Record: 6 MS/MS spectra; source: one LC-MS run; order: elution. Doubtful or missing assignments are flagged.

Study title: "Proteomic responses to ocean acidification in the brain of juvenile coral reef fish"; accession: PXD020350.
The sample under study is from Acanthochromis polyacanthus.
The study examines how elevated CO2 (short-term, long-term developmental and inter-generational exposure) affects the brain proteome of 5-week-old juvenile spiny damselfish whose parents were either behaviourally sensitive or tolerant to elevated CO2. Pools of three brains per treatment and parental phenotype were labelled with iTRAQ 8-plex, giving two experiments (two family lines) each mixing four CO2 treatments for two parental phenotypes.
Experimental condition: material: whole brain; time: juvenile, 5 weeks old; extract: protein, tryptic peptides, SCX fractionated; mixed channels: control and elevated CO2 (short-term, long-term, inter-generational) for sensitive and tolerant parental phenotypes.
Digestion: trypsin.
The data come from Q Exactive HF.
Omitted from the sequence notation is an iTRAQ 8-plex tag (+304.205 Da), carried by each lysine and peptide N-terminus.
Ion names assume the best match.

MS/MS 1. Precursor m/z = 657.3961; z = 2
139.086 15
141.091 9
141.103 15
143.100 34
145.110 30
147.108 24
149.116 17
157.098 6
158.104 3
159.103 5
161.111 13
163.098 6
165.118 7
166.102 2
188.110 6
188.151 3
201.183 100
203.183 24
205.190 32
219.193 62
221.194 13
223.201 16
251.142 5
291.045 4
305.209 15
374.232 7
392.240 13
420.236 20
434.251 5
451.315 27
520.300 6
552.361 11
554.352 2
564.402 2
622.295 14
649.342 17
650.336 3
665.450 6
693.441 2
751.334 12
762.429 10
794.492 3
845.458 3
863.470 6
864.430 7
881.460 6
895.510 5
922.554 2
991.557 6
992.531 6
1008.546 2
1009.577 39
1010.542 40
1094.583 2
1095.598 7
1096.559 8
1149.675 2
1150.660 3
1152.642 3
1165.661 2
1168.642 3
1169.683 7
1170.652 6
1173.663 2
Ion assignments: -
Shortlist: no confident match

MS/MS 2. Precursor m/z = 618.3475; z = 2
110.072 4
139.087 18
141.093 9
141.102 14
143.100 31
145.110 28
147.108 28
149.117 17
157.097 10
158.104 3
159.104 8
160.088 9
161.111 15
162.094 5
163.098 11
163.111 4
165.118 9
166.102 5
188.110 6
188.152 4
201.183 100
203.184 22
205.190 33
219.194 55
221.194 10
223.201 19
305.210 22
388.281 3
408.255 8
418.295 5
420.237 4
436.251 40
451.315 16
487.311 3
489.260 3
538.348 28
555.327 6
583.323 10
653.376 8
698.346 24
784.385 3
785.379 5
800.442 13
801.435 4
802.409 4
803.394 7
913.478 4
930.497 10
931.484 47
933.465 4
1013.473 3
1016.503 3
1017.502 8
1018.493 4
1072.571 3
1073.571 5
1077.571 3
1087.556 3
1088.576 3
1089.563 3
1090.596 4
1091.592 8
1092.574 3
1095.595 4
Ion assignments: -
Shortlist: none found

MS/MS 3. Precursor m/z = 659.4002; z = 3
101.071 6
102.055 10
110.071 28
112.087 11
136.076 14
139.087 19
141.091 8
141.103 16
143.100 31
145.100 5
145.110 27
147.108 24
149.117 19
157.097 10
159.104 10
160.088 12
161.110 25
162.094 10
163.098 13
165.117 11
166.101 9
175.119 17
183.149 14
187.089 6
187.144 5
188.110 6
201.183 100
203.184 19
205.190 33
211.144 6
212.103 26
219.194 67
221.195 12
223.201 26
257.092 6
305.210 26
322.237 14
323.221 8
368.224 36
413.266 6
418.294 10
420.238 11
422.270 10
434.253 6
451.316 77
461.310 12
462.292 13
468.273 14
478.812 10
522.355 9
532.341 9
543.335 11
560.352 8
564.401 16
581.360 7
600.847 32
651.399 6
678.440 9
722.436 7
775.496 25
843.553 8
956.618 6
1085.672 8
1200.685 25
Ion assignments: 102.06 -> immonium E | 112.09 -> immonium R-NH3 | 305.21 -> tag ion | 413.27 -> b5-H2O(2+) | 422.27 -> b5(2+) | 451.32 -> y1 | 461.31 -> b1 | 478.81 -> b6(2+) | 543.34 -> b7(2+) | 564.40 -> y2 | 600.85 -> b8(2+) | 678.44 -> y3 | 775.50 -> y4 | 956.62 -> b6 | 1200.69 -> b8
Shortlist: {"RPAITLEDPNIK isolated at M+1": "probable, 90%"}
Explained intensity: 26%

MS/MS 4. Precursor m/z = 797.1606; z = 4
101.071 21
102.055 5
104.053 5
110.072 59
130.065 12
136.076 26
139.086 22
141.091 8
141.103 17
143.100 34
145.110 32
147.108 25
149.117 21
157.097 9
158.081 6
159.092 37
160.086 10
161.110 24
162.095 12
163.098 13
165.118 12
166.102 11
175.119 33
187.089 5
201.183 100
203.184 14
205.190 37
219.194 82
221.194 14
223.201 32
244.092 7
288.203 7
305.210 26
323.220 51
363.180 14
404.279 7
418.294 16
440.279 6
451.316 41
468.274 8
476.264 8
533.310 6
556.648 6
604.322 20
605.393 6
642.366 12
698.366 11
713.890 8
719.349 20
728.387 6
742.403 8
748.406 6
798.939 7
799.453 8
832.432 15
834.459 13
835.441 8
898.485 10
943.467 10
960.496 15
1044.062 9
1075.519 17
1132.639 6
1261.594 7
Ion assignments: -
Shortlist: no reliable match

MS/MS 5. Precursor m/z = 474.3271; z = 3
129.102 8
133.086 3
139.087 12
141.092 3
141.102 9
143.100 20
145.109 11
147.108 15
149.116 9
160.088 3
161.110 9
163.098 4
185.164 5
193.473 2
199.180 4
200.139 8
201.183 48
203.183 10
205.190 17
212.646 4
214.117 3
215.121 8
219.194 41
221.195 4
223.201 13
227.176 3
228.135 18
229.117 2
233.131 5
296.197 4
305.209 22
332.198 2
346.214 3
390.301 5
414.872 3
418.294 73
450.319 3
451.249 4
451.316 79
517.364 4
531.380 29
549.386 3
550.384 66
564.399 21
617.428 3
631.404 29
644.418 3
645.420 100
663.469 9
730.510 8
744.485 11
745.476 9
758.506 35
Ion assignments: 199.18 -> LI-CO internal | 200.14 -> LN-CO internal | 227.18 -> LI internal | 228.14 -> LN internal | 305.21 -> tag ion | 390.30 -> a1 | 418.29 -> b1 | 451.32 -> y1 | 531.38 -> b2 | 550.38 -> y2 | 617.43 -> a3 | 645.42 -> b3 | 663.47 -> y3 | 730.51 -> a4 | 758.51 -> b4
Shortlist: {"LLNLIVK": "favoured, 80%", "LINLLVK": "outside chance, 10%"}
The sequence fits with Ile and with Leu.

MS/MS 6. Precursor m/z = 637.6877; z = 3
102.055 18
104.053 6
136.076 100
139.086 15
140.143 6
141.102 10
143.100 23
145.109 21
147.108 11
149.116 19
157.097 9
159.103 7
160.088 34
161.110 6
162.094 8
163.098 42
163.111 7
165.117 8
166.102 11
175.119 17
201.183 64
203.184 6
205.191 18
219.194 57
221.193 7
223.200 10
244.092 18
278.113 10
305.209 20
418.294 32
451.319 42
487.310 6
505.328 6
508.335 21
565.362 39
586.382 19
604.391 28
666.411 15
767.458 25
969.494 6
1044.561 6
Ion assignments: -
Shortlist: no reliable match